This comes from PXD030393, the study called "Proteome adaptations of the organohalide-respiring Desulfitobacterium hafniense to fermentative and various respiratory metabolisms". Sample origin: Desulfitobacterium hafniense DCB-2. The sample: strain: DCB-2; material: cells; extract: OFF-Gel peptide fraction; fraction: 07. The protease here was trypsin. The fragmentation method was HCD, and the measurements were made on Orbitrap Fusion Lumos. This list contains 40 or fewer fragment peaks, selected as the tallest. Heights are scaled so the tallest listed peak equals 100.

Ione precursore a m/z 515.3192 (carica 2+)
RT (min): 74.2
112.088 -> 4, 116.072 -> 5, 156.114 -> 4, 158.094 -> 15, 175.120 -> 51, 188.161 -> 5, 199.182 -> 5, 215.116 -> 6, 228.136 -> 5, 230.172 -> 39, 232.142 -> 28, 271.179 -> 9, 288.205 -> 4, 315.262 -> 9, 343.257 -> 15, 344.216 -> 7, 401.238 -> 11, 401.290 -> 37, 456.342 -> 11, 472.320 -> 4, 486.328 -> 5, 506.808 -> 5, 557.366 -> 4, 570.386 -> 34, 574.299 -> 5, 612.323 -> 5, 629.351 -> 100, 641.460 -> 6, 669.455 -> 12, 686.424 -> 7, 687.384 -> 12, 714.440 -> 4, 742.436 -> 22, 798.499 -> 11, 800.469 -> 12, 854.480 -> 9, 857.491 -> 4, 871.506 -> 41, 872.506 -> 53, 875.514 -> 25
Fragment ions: y1 +R 175.120, y2 +G 232.142, y5 +NVE 574.299, y6 +L 687.384, b1 +[+229.1629]-L 343.257, b2 +L 456.342, b3 +N 570.386, b4 +V 669.455, b5 +E 798.499, y1-NH3 158.094, y2-NH3 215.116, a1 315.262, a4 641.460, precursor-NH3 2+ 506.808, Imm-R-NH3 112.088, tag ion 230.172
Likeliest peptide: [+229.1629]-LLNVEGR (confidence 0.99)
Molecular formula: C42[13C]4H81N12[15N]O13 | Monoisotopic mass: 1028.6181 Da | Share of listed intensity explained: 40% | Backbone bonds with an ion: 6 of 6 | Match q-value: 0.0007 | From protein: ATP-dependent DNA helicase (Dhaf_1514, B8FP41) | Position in protein: 338-344 | Taxon: Desulfitobacterium hafniense | Neutral mass: 1028.624 Da | Order not shown by the fragments: none